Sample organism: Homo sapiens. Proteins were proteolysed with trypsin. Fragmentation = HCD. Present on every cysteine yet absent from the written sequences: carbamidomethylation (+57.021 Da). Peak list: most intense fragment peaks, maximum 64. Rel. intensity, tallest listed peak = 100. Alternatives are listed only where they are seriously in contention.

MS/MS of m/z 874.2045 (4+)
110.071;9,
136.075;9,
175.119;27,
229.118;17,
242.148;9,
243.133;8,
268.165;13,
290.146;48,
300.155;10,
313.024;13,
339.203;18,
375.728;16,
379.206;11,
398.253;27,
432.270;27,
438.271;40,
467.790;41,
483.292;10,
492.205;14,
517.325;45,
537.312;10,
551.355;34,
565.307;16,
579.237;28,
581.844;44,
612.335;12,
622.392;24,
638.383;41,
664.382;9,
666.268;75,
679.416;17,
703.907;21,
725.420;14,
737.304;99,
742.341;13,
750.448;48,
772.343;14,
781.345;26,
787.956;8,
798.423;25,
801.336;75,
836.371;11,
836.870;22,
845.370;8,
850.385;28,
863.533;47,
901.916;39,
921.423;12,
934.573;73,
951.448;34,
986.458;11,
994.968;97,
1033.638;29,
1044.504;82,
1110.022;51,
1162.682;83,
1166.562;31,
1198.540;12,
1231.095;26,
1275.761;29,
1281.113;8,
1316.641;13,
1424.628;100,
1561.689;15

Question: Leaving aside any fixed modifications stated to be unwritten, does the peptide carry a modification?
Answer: No, none to report.

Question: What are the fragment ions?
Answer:
110.07  immonium H
136.08  immonium Y
175.12  y1
229.12  int VE
242.15  int LQ
243.13  int EL
268.17  b3
290.15  y2
300.16  int AVE
339.20  b4
379.21  int LQH
438.27  b5
492.21  y4
551.36  b6
579.24  y5
622.39  b7
666.27  y6
679.42  b8
737.30  y7
750.45  b9
772.34  y15-H2O^2
781.35  y15^2
836.37  y16-H2O^2
836.87  y16-NH3^2
845.37  y16^2
850.39  y8
863.53  b10
901.92  y17^2
921.42  y9
934.57  b11
951.45  y18^2
986.46  y19-NH3^2
994.97  y19^2
1033.64  b12
1044.50  y20^2
1110.02  y21^2
1162.68  b13
1166.56  y22^2
1198.54  y12
1231.10  y23^2
1275.76  b14
1424.63  y14
1561.69  y15

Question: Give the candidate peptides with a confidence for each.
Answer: PGLAVIAGALAVELMVSVLQHPEGGYAIASSSDDR (very strong)